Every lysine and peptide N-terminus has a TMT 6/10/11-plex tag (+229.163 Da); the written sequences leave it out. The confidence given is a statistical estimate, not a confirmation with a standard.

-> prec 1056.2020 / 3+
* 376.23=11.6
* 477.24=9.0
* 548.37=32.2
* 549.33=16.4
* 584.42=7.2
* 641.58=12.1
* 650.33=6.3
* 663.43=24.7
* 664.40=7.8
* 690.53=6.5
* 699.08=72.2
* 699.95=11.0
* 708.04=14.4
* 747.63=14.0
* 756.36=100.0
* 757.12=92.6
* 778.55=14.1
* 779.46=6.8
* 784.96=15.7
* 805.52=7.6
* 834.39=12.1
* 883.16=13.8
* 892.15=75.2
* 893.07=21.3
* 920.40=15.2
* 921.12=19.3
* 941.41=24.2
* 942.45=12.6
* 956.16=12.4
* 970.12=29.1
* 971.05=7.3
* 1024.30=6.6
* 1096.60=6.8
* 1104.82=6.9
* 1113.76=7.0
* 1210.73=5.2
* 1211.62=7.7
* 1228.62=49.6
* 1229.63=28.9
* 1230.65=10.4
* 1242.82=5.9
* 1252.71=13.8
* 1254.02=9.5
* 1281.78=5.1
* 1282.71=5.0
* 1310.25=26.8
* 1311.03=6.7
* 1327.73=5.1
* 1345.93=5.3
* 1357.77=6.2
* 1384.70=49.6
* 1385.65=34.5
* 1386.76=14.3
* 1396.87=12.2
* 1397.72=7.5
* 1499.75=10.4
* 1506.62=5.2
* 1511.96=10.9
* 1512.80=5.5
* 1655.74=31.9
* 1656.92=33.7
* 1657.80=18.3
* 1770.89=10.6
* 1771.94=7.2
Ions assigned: 376.23 (y1); 477.24 (y2); 548.37 (y3); 584.42 (b6 2+); 641.58 (b7 2+); 663.43 (y4); 699.08 (b8 2+); 756.36 (b9 2+); 778.55 (y5); 779.46 (y5 isotope); 784.96 (b10 2+); 805.52 (b3); 834.39 (b11 2+); 883.16 (b12-H2O 2+); 892.15 (b12 2+); 920.40 (b13 2+); 941.41 (y6); 942.45 (y6 isotope); 956.16 (y21 3+); 970.12 (b14 2+); 1096.60 (b5); 1113.76 (b16 2+); 1210.73 (y8-H2O); 1211.62 (y8-NH3); 1228.62 (y8); 1229.63 (y8 isotope); 1252.71 (b18 2+); 1281.78 (b7); 1282.71 (b7 isotope); 1310.25 (b19 2+); 1327.73 (y9); 1345.93 (b20 2+); 1384.70 (y10); 1385.65 (y10 isotope); 1396.87 (b8); 1397.72 (b8 isotope); 1499.75 (y11); 1655.74 (y13); 1656.92 (y13 isotope); 1770.89 (y14); 1771.94 (y14 isotope)
Ranked matches:
  AFKQYANDN[Deamidated]GVDGVWTYDDATK (good, 85%)
  AFKQYAN[Deamidated]DNGVDGVWTYDDATK (speculative, 10%)
Molecular formula: C134[13C]12H215N30[15N]3O45
Calculated mass: 3165.5863 Da
Error: -0.7 ppm
Explained intensity: 73%
Bonds covered: 18 of 21
Source protein: Immunoglobulin G-binding protein G (spg, P06654)
Location: 325-346
Measured neutral mass: 3165.584 Da

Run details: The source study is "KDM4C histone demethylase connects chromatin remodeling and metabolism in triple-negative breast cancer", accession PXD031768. The sample under study is from Homo sapiens. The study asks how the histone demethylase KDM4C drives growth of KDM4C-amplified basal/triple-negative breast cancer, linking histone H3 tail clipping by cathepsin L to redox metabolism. Experimental condition: extract: KDM4C chromatin immunoprecipitation (RIME). Peptides were produced with trypsin as the protease. Which instrument and fragmentation? LTQ Orbitrap Velos and CID. Expect fragment mass errors of up to 0.5 m/z.